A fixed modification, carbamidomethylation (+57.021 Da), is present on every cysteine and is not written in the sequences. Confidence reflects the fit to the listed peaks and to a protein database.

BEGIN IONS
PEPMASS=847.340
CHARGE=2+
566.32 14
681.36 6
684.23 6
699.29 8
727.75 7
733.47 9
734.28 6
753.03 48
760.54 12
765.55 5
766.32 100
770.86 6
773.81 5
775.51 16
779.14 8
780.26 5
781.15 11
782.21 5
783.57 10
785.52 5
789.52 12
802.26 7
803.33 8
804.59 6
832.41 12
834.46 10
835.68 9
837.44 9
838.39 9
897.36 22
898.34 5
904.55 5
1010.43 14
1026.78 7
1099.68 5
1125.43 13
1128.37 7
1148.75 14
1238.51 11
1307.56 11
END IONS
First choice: KCS(ph)LDISEDFEDR [99%]
Share of listed intensity explained: 28%
Bonds covered: 8 of 12
From protein: Protein mono-ADP-ribosyltransferase PARP4 (Parp4, E9PYK3)
Neutral mass: 1692.665 Da
Residues the ladder does not order: C2-S3, S7-E8, F10-D12
Annotated peaks:
566.32: y4
681.36: y5
897.36: y7
1010.43: y8
1125.43: y9
1238.51: y10
783.57: y12++
684.23: b5
1128.37: b9
760.54: b12++
1307.56: y11-H3PO4
699.29: b6-H3PO4
898.34: y7 M+1

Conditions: Organism: Mus musculus. Experimental condition: strain: JAWS II; extract: TiO2 phosphopeptide enrichment. Spectra were acquired on LTQ Orbitrap Elite. Fragment tolerance: 0.5 m/z.